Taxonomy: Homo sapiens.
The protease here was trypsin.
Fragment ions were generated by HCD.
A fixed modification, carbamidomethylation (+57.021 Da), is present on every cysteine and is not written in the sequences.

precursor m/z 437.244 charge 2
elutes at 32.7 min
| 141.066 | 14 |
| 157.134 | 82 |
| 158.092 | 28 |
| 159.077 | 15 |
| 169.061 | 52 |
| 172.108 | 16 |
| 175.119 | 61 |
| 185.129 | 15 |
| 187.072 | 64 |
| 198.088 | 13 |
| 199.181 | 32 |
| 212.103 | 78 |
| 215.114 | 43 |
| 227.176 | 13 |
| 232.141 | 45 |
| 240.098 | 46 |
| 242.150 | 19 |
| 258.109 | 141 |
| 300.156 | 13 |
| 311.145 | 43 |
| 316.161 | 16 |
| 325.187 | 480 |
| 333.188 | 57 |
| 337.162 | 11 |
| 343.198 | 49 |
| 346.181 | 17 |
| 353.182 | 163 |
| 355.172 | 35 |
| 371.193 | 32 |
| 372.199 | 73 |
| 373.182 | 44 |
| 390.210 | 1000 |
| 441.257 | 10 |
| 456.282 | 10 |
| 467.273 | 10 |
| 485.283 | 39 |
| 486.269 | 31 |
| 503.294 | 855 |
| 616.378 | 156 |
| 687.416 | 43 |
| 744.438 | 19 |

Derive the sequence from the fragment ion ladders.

The uncharged mass of the precursor at m/z 437.244 (2+) is 872.473 Da.

y ions read from the C-terminal end; the starting point is water plus a proton (19.018):
y1 175.119: +156.101 = R
y2 232.141: +57.022 = G
y3 333.188: +101.047 = T
y4 390.210: +57.022 = G
y5 503.294: +113.084 = L/I
y6 616.378: +113.084 = L/I
y7 687.416: +71.038 = A
y8 744.438: +57.022 = G
Delta mass, final y ion to intact peptide (MH+): 129.04 = E

b series read N-terminus first; origin at a proton (1.007):
b ion 187.072: +186.065 = a gap consistent with W, or A + D, or E + G
b ion 258.109: +71.037 = A
b ion 371.193: +113.084 = L/I

The peptide matched here is EGAILGTGR; its mass is calculated as 872.472 Da. Caveat: nothing in these steps tells L from I.

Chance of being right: 0.99
Assigned peaks: {"175.119": "y(1)+", "232.141": "y(2)+", "333.188": "y(3)+", "390.210": "y(4)+", "503.294": "y(5)+", "616.378": "y(6)+", "687.416": "y(7)+", "744.438": "y(8)+", "187.072": "b(2)+", "258.109": "b(3)+", "371.193": "b(4)+", "158.092": "y(1)-NH3+", "215.114": "y(2)-NH3+", "316.161": "y(3)-NH3+", "372.199": "y(4)-H2O+", "373.182": "y(4)-NH3+", "485.283": "y(5)-H2O+", "486.269": "y(5)-NH3+", "169.061": "b(2)-H2O+", "240.098": "b(3)-H2O+", "353.182": "b(4)-H2O+", "159.077": "a(2)+", "343.198": "a(4)+", "157.134": "AI-CO internal", "185.129": "AI internal", "199.181": "IL-CO internal", "227.176": "IL internal", "242.150": "GAI internal"}